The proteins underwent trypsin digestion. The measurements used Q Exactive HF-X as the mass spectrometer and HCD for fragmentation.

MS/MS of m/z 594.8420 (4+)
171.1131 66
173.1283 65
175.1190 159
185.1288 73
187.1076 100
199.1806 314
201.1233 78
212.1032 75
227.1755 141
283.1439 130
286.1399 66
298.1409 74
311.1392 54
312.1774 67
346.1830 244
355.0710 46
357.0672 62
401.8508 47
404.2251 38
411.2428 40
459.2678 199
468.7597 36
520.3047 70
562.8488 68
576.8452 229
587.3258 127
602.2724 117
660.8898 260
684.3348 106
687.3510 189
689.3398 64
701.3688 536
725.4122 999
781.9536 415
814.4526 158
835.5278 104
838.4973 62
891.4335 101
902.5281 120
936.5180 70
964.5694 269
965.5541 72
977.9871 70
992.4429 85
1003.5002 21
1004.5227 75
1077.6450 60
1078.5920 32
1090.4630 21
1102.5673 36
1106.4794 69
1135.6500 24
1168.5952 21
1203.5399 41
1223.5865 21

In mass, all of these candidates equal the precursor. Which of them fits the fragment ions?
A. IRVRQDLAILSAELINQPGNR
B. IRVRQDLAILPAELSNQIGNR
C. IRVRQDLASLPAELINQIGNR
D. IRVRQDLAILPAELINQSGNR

Option C.

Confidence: 0.99
What each peak is: b13++ at 725.4122, y6 at 701.3688, b14++ at 781.9536, int. LI-CO at 199.1806, b12++ at 660.8898, y3 at 346.1830, b10++ at 576.8452, y4 at 459.2678, y1 at 175.1190, y7 at 814.4526, int. LI at 227.1755, y5 at 587.3258, int. SL at 201.1233, int. PAE at 298.1409, int. LA at 185.1288, b9++ at 520.3047, int. SL-CO at 173.1283, b15++ at 838.4973, b10-NH3 at 1135.6500
Probably co-isolated: GLDVEDVKFVINYDYPNSSEDYVHR, charge 5, m/z 595.48; its peaks: b2 at 171.1131, b3 at 286.1399, y2 at 312.1774, y3 at 411.2428, y5 at 689.3398, y8 at 992.4429, y9 at 1106.4794, y10 at 1203.5399